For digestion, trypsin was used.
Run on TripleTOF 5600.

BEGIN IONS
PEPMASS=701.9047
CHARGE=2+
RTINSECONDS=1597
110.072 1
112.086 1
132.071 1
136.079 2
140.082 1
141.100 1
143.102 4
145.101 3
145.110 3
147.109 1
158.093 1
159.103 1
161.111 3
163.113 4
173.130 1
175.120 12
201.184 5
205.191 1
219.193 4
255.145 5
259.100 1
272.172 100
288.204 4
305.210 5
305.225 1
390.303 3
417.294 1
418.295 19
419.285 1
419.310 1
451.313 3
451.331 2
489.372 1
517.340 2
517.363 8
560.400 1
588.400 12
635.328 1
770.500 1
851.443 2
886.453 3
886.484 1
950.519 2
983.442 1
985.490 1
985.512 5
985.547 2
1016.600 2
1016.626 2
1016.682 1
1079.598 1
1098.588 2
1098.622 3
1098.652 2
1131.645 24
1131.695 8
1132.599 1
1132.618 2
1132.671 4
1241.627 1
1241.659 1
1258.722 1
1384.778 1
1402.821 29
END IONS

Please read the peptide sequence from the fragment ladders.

With m/z 701.9047 and charge 2+, the precursor has a neutral mass of 1401.795 Da.

Here is the y series, read from the C-terminus and starting from water plus a proton (19.018):
y1 175.120: +156.102 = R
y2 272.172: +97.052 = P
y(n) 886.453: +614.281 = an open gap
Last y ion to whole peptide (MH+): 516.35 = tentatively L/I + V, after taking off the terminal +304.21, order unknown

b series (read from the N-terminus; start 1.007, a proton):
b1 418.295: +417.288 = L/I with the terminal +304.21
b2 517.363: +99.068 = V
b3 588.400: +71.037 = A
b(n) 1016.626: +428.226 = an open gap
b(n) 1131.645: +115.019 = D
The gap from the last b ion to the whole peptide (MH+, less water) is 253.15, which corresponds to tentatively P + R, order unknown

These steps get as far as [iTRAQ8plex]-LVA[428.226 Da]DPR, leaving the gaps open. L = Leu or Ile.

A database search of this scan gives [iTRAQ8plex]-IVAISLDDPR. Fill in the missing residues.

The gap of 428.226 is ISLD, calculated 428.227.
Total: 1401.813 Da calculated, 1401.795 Da from the precursor.

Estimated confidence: almost certain, 99%
Fragment matches:
272.172	y2
1402.821	p
1131.645	b8
418.295	b1
175.120	y1
588.400	b3
517.363	b2
305.210	cleaved tag
255.145	y2-NH3
886.453	y8
390.303	a1
1016.626	b7
985.547	y9
112.086	imm(R-NH3)
158.093	y1-NH3
489.372	a2
770.500	b5-H2O
560.400	a3